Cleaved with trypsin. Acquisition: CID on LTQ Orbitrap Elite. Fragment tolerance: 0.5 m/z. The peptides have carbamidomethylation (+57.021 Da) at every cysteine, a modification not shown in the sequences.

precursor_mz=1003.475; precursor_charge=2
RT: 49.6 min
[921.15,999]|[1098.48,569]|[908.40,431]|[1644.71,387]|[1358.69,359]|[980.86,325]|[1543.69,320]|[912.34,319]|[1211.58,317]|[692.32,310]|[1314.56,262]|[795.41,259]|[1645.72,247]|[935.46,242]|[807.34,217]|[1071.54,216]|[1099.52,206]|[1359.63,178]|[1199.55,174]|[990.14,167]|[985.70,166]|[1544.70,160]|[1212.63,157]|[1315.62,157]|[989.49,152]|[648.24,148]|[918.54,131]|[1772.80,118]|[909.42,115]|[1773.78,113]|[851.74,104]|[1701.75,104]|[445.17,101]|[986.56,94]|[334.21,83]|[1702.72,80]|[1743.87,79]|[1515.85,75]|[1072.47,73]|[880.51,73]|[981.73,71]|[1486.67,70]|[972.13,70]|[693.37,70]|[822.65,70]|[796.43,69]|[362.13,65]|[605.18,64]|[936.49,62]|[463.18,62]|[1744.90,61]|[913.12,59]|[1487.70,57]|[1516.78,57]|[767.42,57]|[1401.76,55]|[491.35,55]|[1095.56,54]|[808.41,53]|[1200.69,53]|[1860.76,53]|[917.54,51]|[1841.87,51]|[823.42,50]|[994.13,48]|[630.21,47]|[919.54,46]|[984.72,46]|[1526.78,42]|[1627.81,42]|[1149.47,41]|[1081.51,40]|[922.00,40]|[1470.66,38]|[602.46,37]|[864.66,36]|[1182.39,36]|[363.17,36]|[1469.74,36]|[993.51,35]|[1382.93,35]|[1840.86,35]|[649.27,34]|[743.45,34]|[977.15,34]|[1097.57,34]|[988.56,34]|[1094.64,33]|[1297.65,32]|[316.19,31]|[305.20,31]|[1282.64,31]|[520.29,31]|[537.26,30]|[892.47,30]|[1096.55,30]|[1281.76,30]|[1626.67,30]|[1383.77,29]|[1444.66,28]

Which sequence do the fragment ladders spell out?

The precursor has m/z 1003.475 and charge 2+, which gives a neutral mass of 2004.935 Da.

y ions: C-terminus first, starting mass water plus a proton (19.018):
y? 305.20: +286.18 = residues not identified by this step
y? 491.35: +186.15 = W
y? 605.18: +113.83 = N
y? 692.32: +87.14 = S
y? 807.34: +115.02 = D
y? 935.46: +128.12 = K/Q
y? 1098.48: +163.02 = Y
y? 1211.58: +113.10 = L/I
y? 1358.69: +147.11 = F
y? 1486.67: +127.98 = K/Q
y? 1543.69: +57.02 = G
y? 1644.71: +101.02 = T
y? 1743.87: +99.16 = V
y? 1840.86: +96.99 = P
Final y -> MH+: 165.08 = residues not identified by this step

b ladder as read from the N-terminus, with a proton (1.007) as the base:
b? 362.13: +361.12 = residues not identified by this step
b? 463.18: +101.05 = T
b? 520.29: +57.11 = G
b? 648.24: +127.95 = K/Q
b? 795.41: +147.17 = F
b? 908.40: +112.99 = L/I
b? 1071.54: +163.14 = Y
b? 1199.55: +128.01 = K/Q
b? 1314.56: +115.01 = D
b? 1401.76: +87.20 = S
b? 1701.75: +299.99 = a gap consistent with H + Y, or N + W
b? 1772.80: +71.05 = A
Beyond the last b ion, up to the whole peptide (MH+, less water): 215.13 = a gap consistent with K/Q + S, or N + T

Reading, N- to C-terminus: [165.08]PVTG(K/Q)FLY(K/Q)DSNWA[215.13] (unresolved stretches are given as masses). I and L are not distinguished.

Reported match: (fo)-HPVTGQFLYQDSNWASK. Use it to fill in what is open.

165.08: (fo)-H, 165.054 by calculation
215.13: SK, 215.127 by calculation
Calculated mass 2004.933 Da; observed 2004.935 Da.

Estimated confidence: probable, 90%
Matched peaks:
305.20  y3
334.21  a3
362.13  b3
445.17  b4-H2O
463.18  b4
491.35  y4
520.29  b5
605.18  y5
630.21  b6-H2O
648.24  b6
649.27  b6 iso1
692.32  y6
693.37  y6 iso1
767.42  a7
795.41  b7
796.43  b7 iso1
807.34  y7
808.41  y7 iso1
908.40  b8
909.42  b8 iso1
921.15  y16(2+)
935.46  y8
936.49  y8 iso1
1071.54  b9
1072.47  b9 iso1
1081.51  y9-NH3
1098.48  y9
1099.52  y9 iso1
1199.55  b10
1200.69  b10 iso1
1211.58  y10
1212.63  y10 iso1
1297.65  b11-NH3
1314.56  b11
1315.62  b11 iso1
1358.69  y11
1359.63  y11 iso1
1401.76  b12
1469.74  y12-NH3
1470.66  y12-NH3 iso1
1486.67  y12
1543.69  y13
1544.70  y13 iso1
1626.67  y14-H2O
1627.81  y14-NH3
1644.71  y14
1645.72  y14 iso1
1701.75  b14
1702.72  b14 iso1
1743.87  y15
1744.90  y15 iso1
1772.80  b15
1773.78  b15 iso1
1840.86  y16
1841.87  b16-H2O